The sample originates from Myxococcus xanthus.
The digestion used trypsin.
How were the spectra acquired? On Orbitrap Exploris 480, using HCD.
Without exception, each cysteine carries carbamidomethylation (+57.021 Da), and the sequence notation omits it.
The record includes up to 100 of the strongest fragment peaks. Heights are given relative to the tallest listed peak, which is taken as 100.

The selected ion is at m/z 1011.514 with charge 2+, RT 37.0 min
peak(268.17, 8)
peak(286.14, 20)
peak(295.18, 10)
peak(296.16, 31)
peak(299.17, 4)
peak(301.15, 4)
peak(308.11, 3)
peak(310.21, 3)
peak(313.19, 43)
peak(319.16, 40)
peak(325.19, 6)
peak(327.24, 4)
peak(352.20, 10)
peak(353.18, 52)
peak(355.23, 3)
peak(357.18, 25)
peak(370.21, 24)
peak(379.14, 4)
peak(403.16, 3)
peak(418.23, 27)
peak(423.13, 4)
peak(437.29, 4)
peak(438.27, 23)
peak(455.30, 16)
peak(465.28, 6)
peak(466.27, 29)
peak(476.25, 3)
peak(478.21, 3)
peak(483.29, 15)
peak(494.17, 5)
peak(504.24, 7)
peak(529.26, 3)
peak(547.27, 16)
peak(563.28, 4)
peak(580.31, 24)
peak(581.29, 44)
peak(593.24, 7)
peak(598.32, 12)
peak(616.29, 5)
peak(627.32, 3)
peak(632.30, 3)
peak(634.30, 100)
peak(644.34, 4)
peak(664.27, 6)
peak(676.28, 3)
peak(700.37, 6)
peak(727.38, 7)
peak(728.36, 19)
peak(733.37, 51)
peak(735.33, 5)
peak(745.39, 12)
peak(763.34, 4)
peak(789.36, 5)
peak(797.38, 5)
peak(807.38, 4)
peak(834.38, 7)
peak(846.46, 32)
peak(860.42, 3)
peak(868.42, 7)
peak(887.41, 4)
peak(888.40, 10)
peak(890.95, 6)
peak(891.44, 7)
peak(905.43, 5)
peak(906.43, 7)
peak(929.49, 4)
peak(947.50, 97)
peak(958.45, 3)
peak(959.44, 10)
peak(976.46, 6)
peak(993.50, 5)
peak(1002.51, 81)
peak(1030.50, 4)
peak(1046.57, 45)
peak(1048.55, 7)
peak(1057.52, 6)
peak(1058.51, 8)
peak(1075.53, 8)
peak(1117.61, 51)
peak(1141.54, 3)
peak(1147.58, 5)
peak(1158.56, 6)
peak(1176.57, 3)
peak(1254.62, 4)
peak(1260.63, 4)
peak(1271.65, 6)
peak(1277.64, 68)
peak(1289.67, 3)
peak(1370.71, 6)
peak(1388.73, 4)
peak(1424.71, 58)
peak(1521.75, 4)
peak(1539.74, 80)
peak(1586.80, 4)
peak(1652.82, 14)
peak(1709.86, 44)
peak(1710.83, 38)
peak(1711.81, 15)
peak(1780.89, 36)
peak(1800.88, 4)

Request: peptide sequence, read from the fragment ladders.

Since the precursor at m/z 1011.514 has charge 2+, its neutral mass is 2021.013 Da.

Start at 19.018 (water plus a proton) and follow the y series from the C-terminus:
y? 319.16: +300.14 = possibly H + Y, or N + W (order not shown)
y? 418.23: +99.07 = V
y? 547.27: +129.04 = E
y? 634.30: +87.03 = S
y? 733.37: +99.07 = V
y? 846.46: +113.09 = L/I
y? 947.50: +101.04 = T
y? 1046.57: +99.07 = V
y? 1117.61: +71.04 = A
y? 1277.64: +160.03 = C(+57.02)
y? 1424.71: +147.07 = F
y? 1539.74: +115.03 = D
y? 1652.82: +113.08 = L/I
y? 1709.86: +57.04 = G
y? 1780.89: +71.03 = A
Going from the last y ion to the whole peptide (MH+): 241.13 = possibly L/I + Q (order not shown)

The b-ion series, read from the N-terminus, with a start of 1.007 (one proton):
b? 313.19: +312.18 = perhaps R + R
b? 370.21: +57.02 = G
b? 483.29: +113.08 = L/I
b? 598.32: +115.03 = D
b? 745.39: +147.07 = F
b? 905.43: +160.04 = C(+57.02)
b? 976.46: +71.03 = A
b? 1075.53: +99.07 = V
b? 1176.57: +101.04 = T
b? 1289.67: +113.10 = L/I
b? 1388.73: +99.06 = V

The steps fix [241.13 Da]AGLDFCAVTLVSEV[300.14 Da], where a mass stands for residues that they leave open. Read L as L or I.

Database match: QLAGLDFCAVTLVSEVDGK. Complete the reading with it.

- QL: calculated 241.143, observed 241.13
- DGK: calculated 300.143, observed 300.14
The peptide's calculated mass is 2021.014 Da.

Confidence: 99%
Fragment matches:
mz,ion
634.30,y6
947.50,y9
1002.51,p-H2O^2
1539.74,y14
1277.64,y12
1424.71,y13
353.18,b4-NH3
733.37,y7
1117.61,y11
1046.57,y10
581.29,b6-NH3
1709.86,y16
313.19,b3
319.16,y3
1780.89,y17
846.46,y8
296.16,b3-NH3
466.27,b5-NH3
418.23,y4
357.18,int(AGLD)
580.31,b6-H2O
370.21,b4
286.14,int(GLD)
728.36,b7-NH3
455.30,a5
547.27,y5
483.29,b5
1652.82,y15
745.39,b7
598.32,b6
295.18,b3-H2O
888.40,b8-NH3
352.20,b4-H2O
1075.53,b10
727.38,b7-H2O
1370.71,b13-H2O
465.28,b5-H2O
1271.65,b12-H2O
1057.52,b10-H2O
890.95,y17^2
1158.56,b11-H2O
976.46,b9
905.43,b8
494.17,int(DFCA)
616.29,y6-H2O
1800.88,b17-H2O
929.49,y9-H2O
1586.80,b15-H2O
1388.73,b13
887.41,b8-H2O
379.14,int(FCA)
301.15,y3-H2O
423.13,int(DFC)
529.26,y5-H2O
1176.57,b11
478.21,int(FCAV)
355.23,int(LAGL)
958.45,b9-H2O
308.11,int(FC)
1289.67,b12